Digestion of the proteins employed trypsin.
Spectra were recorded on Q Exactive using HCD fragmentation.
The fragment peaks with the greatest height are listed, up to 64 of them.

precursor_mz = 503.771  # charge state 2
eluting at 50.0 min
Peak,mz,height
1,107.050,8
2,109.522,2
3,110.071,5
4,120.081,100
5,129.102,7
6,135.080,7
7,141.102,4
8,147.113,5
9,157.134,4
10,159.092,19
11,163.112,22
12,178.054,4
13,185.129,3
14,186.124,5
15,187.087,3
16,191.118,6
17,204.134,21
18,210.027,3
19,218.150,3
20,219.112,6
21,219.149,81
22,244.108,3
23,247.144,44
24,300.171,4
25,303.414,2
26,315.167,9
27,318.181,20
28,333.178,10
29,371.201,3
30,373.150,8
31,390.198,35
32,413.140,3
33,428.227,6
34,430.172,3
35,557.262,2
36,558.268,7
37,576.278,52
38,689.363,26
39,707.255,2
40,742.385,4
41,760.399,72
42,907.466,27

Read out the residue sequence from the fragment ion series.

Charge 2+ and m/z 503.771 put the neutral mass of the precursor at 1005.527 Da.

y ions in order from the C-terminus, measured from water plus a proton (19.018):
y1 147.113: +128.095 = K
y2 204.134: +57.021 = G
y3 333.178: +129.044 = E
y4 390.198: +57.020 = G
y5 576.278: +186.080 = W
y6 689.363: +113.085 = L/I
y7 760.399: +71.036 = A
y8 907.466: +147.067 = F
Step from the final y ion to the whole peptide (MH+): 99.07 = V

b ions in order from the N-terminus, measured from a proton (1.007):
b2 247.144: +246.137 = maybe F + V; order not shown
b3 318.181: +71.037 = A

VFALWGEGK is the matched peptide, and its calculated mass is 1005.528 Da. The steps do not tell L from I, so the letters chosen there are not shown by the ladders.

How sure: near certain, 99%
Annotation:
120.081 F immonium
129.102 y1-H2O+
147.113 y1+
157.134 int(AL-CO)
159.092 W immonium
185.129 int(AL)
186.124 y2-H2O+
187.087 y4-NH3++
191.118 int(FA-CO)
204.134 y2+
219.112 int(FA)
219.149 a2+
244.108 int(WG)
247.144 b2+
300.171 b3-H2O+
315.167 y3-H2O+
318.181 b3+
333.178 y3+
373.150 int(WGE)
390.198 y4+
428.227 int(ALWG)
430.172 int(WGEG)
558.268 y5-H2O+
576.278 y5+
689.363 y6+
742.385 y7-H2O+
760.399 y7+
907.466 y8+